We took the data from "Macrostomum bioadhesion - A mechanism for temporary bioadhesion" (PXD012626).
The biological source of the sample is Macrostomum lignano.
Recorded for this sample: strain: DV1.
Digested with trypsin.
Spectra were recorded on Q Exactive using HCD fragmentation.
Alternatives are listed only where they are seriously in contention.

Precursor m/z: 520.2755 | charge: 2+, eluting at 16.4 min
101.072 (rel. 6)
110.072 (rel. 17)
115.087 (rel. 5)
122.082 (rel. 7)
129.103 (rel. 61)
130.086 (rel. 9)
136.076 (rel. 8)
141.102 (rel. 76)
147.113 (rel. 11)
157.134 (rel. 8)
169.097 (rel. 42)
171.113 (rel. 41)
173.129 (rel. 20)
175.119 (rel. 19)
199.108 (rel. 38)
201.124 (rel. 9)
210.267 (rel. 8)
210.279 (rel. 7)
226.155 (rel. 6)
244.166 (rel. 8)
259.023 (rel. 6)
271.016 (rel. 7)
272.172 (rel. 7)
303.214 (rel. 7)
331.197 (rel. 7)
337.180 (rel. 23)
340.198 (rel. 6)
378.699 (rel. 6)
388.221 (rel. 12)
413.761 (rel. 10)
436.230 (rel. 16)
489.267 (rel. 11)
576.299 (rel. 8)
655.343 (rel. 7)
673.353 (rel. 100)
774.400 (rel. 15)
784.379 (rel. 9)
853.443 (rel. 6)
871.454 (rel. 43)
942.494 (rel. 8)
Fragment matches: y1 +K (147.113), y3 +PS (331.197), y4 +G (388.221), y5 +T (489.267), y6 +S (576.299), y7 +P (673.353), y7++ (337.180), y8 +T (774.400), y9 +P (871.454), y9++ (436.230), y10 +A (942.494), b2 +PA (169.097), y1-H2O (129.103), y1-NH3 (130.086), y7-H2O (655.343), y8-H2O++ (378.699), y9-H2O (853.443), a2 (141.102), int. PT-CO (171.113), int. PT (199.108)
Likeliest peptide: PAPTPSTGPSK
Confidence in the match: 98%
Close rivals: none in contention
Molecular formula: C45H74N12O16
Calculated mass: 1038.5346 Da
Observed mass: 1038.536 Da
Order not shown by the fragments: P9-S10